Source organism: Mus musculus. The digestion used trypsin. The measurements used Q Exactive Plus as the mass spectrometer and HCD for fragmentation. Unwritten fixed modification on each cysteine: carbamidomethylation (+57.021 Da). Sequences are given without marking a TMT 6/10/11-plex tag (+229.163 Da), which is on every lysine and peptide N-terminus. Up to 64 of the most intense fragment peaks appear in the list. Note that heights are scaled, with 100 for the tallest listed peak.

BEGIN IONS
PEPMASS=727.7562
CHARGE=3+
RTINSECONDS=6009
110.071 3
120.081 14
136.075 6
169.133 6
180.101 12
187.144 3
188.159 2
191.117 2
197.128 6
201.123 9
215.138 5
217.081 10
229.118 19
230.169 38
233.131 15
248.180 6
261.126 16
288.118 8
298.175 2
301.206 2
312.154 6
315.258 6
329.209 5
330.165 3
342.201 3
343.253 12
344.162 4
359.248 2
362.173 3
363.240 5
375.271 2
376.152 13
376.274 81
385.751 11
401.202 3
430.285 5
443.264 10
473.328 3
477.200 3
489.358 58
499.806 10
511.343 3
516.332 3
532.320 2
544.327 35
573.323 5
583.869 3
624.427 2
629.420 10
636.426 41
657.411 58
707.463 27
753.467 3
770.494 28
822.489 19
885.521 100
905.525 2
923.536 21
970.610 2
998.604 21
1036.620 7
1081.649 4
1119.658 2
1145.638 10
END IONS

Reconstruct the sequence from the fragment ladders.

The precursor sits at m/z 727.7562 with charge 3+, so the neutral mass is 2180.247 Da.

For the y series, read from the C-terminus and start from water plus a proton (19.018):
y1 376.274: +357.256 = K(+229.16)
y2 489.358: +113.084 = L/I
y3 636.426: +147.068 = F
y4 707.463: +71.037 = A
y5 822.489: +115.026 = D
y6 923.536: +101.047 = T
y7 1036.620: +113.084 = L/I
From the last y ion up to MH+: 1144.63 = an unread stretch

b ladder as read from the N-terminus, with a proton (1.007) as the base:
b1 343.253: +342.246 = L/I with the terminal +229.16
b2 430.285: +87.032 = S
b3 544.327: +114.042 = N
b4 657.411: +113.084 = L/I
b5 770.494: +113.083 = L/I
b6 885.521: +115.027 = D
b7 998.604: +113.083 = L/I
b8 1145.638: +147.034 = M(+15.99)

The peptide comes out as ISNLIDIM(+15.99)ITDAFLK, calculated mass 2180.253 Da. Telling L from I takes more than these masses.

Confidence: high, 99%
Peak labels:
- b6, 885.521
- y1, 376.274
- y2, 489.358
- b4, 657.411
- y3, 636.426
- tag ion, 230.169
- b3, 544.327
- b5, 770.494
- y4, 707.463
- b7, 998.604
- y6, 923.536
- int. ID, 229.118
- y5, 822.489
- int. IM(+15.99), 261.126
- int. IM(+15.99)-28, 233.131
- imm(F), 120.081
- int. DIM(+15.99), 376.152
- b1, 343.253
- b8, 1145.638
- int. TD, 217.081
- a4, 629.420
- int. ID-28, 201.123
- int. TDA, 288.118
- y7, 1036.620
- int. ITD-18, 312.154
- int. IT-18, 197.128
- a1, 315.258
- int. IT, 215.138
- b2, 430.285
- int. M(+15.99)IT-18, 344.162
- int. ITD, 330.165
- int. M(+15.99)ITD, 477.200
- int. M(+15.99)IT, 362.173
- int. LID, 342.201
- int. ITDA, 401.202
- b5-17, 753.467
- a3, 516.332
- int. IT-28, 187.144
- y8-64, 1119.658
- y1-17, 359.248
- a7, 970.610
- y6-18, 905.525